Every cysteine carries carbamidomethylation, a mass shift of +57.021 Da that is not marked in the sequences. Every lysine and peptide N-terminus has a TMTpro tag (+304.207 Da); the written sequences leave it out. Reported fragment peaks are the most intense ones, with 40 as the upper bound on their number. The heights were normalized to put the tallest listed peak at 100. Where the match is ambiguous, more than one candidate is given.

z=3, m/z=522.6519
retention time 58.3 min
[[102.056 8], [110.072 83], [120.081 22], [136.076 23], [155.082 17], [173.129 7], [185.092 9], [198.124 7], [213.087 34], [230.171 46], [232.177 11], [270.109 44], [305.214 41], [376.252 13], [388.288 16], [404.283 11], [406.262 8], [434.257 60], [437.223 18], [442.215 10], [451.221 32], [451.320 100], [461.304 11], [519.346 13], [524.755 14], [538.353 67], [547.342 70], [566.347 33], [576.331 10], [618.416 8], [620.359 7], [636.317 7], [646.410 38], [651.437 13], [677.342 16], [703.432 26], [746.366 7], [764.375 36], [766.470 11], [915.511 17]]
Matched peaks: 451.320 y1 +K | 538.353 y2 +S | 651.437 y3 +L | 766.470 y4 +D | 434.257 b1 +E | 547.342 b2 +L | 646.410 b3 +V | 703.432 b4 +G | 915.511 b6 +PD | 406.262 a1 | 519.346 a2 | 618.416 a3 | 155.082 internal-GP | 185.092 internal-PD-CO | 213.087 internal-PD | 270.109 internal-GPD | 102.056 Imm-E | 305.214 intact tag
Match: ELVGPDLSK (firm, 99%)
Modifications: only the fixed ones; Elemental formula: C58[13C]14H122N12[15N]4O21; Error: +1.1 ppm; Intensity explained: 57%; Bond coverage: 8 of 8; Order not fixed by the main ion series: none

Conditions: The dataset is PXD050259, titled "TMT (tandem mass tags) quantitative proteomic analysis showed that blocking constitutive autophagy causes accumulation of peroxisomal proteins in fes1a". Sampled organism(s): Arabidopsis thaliana. The sample was digested using trypsin. Fragmentation: HCD; instrument: Q Exactive HF.